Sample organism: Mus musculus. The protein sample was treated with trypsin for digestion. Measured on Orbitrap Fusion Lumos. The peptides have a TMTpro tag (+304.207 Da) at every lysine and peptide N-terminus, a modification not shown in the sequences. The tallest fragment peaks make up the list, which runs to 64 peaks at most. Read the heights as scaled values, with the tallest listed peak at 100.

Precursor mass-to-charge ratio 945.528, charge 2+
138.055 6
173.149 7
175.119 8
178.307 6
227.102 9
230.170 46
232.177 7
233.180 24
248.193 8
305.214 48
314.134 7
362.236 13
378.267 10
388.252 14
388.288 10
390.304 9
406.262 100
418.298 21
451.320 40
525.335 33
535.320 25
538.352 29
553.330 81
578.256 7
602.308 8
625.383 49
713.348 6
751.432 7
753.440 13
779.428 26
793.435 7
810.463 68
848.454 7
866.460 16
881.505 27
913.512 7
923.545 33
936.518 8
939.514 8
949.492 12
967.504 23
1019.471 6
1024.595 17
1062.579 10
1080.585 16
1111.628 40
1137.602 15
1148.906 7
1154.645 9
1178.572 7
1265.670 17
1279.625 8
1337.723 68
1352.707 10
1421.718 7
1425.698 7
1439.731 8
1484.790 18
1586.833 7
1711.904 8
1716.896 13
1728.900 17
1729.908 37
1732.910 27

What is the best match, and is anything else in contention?
TFPESTLGQSSK, 99%

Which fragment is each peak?
227.10: internal PE
305.21: tag ion
314.13: internal PES
378.27: a1
406.26: b1
451.32: y1
525.34: a2
535.32: b2-H2O
538.35: y2
553.33: b2
625.38: y3
751.43: a4
753.44: y4
779.43: b4
793.44: y5-NH3
810.46: y5
848.45: b5-H2O
866.46: b5
923.55: y6
936.52: prec-H2O++
939.51: a6
949.49: b6-H2O
967.50: b6
1024.60: y7
1062.58: b7-H2O
1080.59: b7
1111.63: y8
1137.60: b8
1265.67: b9
1337.72: y10
1352.71: b10
1421.72: b11-H2O
1439.73: b11
1484.79: y11

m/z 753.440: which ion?
m/z 753.440 = y4; the last 4 residues (QSSK), charge 1+.

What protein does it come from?
GRB2-associated-binding protein 1 (Gab1, Q9QYY0), residues 322 to 333.

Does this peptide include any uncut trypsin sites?
None were missed.